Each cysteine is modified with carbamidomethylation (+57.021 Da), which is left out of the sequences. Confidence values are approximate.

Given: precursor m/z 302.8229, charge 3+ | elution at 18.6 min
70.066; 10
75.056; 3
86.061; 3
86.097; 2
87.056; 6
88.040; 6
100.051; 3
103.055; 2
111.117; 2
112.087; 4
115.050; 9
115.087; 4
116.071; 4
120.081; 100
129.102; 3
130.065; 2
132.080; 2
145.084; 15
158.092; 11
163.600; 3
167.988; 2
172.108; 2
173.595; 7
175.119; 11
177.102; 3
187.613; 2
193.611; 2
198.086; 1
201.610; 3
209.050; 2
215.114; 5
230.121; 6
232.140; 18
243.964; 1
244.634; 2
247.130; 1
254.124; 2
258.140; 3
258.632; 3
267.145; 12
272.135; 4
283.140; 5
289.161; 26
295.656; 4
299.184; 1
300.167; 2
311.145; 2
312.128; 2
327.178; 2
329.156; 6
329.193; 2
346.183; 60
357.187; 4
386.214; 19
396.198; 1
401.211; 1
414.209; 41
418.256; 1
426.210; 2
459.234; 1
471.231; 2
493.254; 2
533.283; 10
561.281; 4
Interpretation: LHYFNGR - fair, 70% or something unlisted - speculative, 30%
Precursor neutral mass: 905.447 Da
Peak labels:
70.066; 10 [?]
75.056; 3 [?]
86.061; 3 [?]
86.097; 2 [Imm-L/I]
87.056; 6 [Imm-N]
88.040; 6 [?]
100.051; 3 [?]
103.055; 2 [?]
111.117; 2 [?]
112.087; 4 [Imm-R-NH3]
115.050; 9 [?]
115.087; 4 [?]
116.071; 4 [?]
120.081; 100 [Imm-F]
129.102; 3 [?]
130.065; 2 [?]
132.080; 2 [?]
145.084; 15 [?]
158.092; 11 [y1-NH3+]
163.600; 3 [?]
167.988; 2 [?]
172.108; 2 [?]
173.595; 7 [y3++]
175.119; 11 [y1+]
177.102; 3 [?]
187.613; 2 [?]
193.611; 2 [?]
198.086; 1 [?]
201.610; 3 [?]
209.050; 2 [?]
215.114; 5 [y2-NH3+]
230.121; 6 [?]
232.140; 18 [y2+]
243.964; 1 [?]
244.634; 2 [?]
247.130; 1 [y4++]
254.124; 2 [?]
258.140; 3 [?]
258.632; 3 [?]
267.145; 12 [?]
272.135; 4 [?]
283.140; 5 [?]
289.161; 26 [?]
295.656; 4 [?]
299.184; 1 [?]
300.167; 2 [?]
311.145; 2 [?]
312.128; 2 [?]
327.178; 2 [?]
329.156; 6 [y3-NH3+]
329.193; 2 [?]
346.183; 60 [y3+]
357.187; 4 [?]
386.214; 19 [a3+]
396.198; 1 [b3-H2O+]
401.211; 1 [?]
414.209; 41 [b3+]
418.256; 1 [?]
426.210; 2 [?]
459.234; 1 [?]
471.231; 2 [?]
493.254; 2 [y4+]
533.283; 10 [a4+]
561.281; 4 [b4+]

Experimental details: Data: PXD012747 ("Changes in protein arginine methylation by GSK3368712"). The sample under study is from Homo sapiens. Peptides were produced with trypsin as the protease. Spectra were acquired by HCD fragmentation.